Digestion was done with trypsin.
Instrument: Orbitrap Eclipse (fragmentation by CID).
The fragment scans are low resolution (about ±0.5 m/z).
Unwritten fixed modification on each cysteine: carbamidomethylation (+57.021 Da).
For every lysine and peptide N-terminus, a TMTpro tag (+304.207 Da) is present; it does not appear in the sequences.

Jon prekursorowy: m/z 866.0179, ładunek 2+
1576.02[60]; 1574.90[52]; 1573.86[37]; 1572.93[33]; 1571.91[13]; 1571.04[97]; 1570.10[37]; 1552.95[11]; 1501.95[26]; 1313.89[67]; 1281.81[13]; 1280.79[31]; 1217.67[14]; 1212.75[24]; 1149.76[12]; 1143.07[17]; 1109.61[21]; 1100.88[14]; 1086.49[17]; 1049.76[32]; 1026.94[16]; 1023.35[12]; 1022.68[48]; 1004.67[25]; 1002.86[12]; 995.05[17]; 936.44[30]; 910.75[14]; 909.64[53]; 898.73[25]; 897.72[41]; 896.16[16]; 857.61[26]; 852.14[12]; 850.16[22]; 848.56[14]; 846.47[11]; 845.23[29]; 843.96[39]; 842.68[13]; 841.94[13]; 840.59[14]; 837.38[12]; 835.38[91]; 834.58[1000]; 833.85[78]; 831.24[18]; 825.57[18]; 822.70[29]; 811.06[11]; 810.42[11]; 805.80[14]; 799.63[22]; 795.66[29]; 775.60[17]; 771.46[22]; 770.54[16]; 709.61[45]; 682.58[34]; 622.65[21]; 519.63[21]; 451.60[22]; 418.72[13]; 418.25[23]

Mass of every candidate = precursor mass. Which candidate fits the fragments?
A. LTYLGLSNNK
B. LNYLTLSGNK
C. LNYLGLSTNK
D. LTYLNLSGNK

Result: D, LTYLNLSGNK.

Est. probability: 99%
Peaks accounted for: y1 451.60, y3 622.65, b3 682.58, y4 709.61, b4 795.66, y5 822.70, b5 909.64, b5 isotope 910.75, b6-H2O 1004.67, b6 1022.68, y7 1049.76, y8 1212.75, b9 1280.79, b9 isotope 1281.81, y9 1313.89